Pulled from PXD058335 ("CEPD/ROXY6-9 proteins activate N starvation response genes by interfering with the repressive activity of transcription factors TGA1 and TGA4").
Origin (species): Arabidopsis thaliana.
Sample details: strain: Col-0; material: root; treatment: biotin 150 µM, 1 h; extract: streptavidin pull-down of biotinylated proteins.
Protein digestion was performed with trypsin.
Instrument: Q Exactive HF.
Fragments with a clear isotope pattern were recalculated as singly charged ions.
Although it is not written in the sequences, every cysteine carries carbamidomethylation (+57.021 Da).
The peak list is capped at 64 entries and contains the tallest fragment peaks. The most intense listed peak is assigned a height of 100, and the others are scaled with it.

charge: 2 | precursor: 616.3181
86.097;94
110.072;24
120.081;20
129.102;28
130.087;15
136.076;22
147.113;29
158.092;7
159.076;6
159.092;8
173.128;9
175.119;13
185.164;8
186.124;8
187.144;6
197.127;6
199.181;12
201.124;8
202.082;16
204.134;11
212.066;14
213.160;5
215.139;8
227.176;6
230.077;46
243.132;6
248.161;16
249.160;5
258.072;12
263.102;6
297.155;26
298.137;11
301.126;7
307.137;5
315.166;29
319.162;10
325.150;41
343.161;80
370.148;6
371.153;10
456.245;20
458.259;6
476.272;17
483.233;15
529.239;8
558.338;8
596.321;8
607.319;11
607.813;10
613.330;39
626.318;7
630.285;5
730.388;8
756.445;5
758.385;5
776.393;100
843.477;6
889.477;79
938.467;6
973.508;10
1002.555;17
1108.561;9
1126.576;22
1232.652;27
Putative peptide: [+27.9949]-SNLLCLLQDK [speculative, 30%] or S[+27.9949]NLLCLLQDK [speculative, 5%]
Same sequence; the site is what is uncertain.
Measured neutral mass: 1230.622 Da
Annotated peaks, taking the likeliest candidate: 776.393 y6 | 86.097 imm L/I | 343.161 b3 | 889.477 y7 | 230.077 b2 | 325.150 b3-H2O | 315.166 a3 | 147.113 y1 | 129.102 y1-H2O | 456.245 b4 | 1002.555 y8 | 202.082 a2 | 130.087 y1-NH3 | 212.066 b2-H2O | 199.181 LL-CO internal | 607.319 precursor-H2O^2 | 607.813 precursor-NH3^2 | 227.176 LL internal | 758.385 y6-H2O